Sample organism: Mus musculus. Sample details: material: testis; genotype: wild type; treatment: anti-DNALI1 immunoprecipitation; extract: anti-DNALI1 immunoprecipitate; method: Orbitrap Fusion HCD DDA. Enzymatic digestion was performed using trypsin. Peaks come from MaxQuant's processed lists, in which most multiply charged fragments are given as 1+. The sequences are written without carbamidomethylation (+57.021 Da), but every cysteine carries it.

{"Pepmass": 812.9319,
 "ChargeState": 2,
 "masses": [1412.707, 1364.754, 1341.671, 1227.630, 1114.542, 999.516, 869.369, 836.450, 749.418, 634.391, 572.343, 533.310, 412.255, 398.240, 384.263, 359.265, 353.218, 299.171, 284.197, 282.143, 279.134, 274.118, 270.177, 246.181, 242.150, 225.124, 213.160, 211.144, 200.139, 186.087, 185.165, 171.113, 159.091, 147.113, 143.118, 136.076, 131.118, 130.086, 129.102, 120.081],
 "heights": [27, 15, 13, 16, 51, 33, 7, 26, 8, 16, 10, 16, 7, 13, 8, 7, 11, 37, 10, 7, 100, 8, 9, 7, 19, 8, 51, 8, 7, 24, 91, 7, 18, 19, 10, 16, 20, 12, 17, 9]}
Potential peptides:
- VIANLDYSDFQIVK | confident, 99%
PTMs: none
Chemical formula: C75H117N17O23
Mass error: -1.0 ppm
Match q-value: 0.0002
Source protein: Acylphosphatase-1 (Acyp1, P56376)
Protein positions: 86-99
Precursor neutral mass: 1623.849 Da
Residues whose order the peaks leave open: V1-I2, F10-Q11
Annotation: y1 (147.113); y2 (246.181); y3 (359.265); y5 (634.391); y6 (749.418); y7 (836.450); y8 (999.516); y9 (1114.542); y10 (1227.630); y11 (1341.671); y12 (1412.707); b2 (213.160); b3 (284.197); b4 (398.240); y1-H2O (129.102); y1-NH3 (130.086); a2 (185.165); internal-AN (186.087); internal-QI (242.150); internal-IAN (299.171); internal-IANL (412.255); F immonium (120.081); Y immonium (136.076)